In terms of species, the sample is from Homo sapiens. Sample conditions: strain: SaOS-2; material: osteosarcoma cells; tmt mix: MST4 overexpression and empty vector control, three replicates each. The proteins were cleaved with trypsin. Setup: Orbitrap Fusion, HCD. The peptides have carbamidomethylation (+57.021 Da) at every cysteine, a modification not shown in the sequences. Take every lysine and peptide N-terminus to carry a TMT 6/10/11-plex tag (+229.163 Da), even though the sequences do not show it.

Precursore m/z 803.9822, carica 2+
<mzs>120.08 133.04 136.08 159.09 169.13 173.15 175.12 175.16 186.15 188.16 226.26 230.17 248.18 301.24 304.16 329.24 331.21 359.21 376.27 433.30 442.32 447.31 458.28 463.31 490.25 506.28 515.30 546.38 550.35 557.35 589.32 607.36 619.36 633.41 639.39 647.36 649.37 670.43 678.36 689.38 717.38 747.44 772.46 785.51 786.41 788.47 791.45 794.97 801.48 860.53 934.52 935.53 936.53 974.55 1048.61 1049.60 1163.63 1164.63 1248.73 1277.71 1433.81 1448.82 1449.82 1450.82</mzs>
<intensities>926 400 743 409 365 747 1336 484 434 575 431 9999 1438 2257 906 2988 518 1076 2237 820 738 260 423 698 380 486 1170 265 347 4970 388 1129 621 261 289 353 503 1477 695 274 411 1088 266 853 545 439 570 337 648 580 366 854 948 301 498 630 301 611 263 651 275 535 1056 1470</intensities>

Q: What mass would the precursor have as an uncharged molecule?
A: 1605.950 Da [(m/z − 1.00728) × 2].

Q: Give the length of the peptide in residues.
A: Number of residues: 10.

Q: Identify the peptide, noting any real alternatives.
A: EFLQINSLGK [near certain]

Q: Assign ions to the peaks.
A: y1+ +K 376.27, y2+ +G 433.30, y3+ +L 546.38, y4+ +S 633.41, y6+ +IN 860.53, b1+ +E 359.21, b2+ +F 506.28, b3+ +L 619.36, b6+ +QIN 974.55, p-H2O++ 794.97, immonium F 120.08, tag ion 230.17

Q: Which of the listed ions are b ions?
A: b1, b2, b3 and b6.

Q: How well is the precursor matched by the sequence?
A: Using the theoretical m/z of 803.9821, one obtains an error of +0.2 ppm.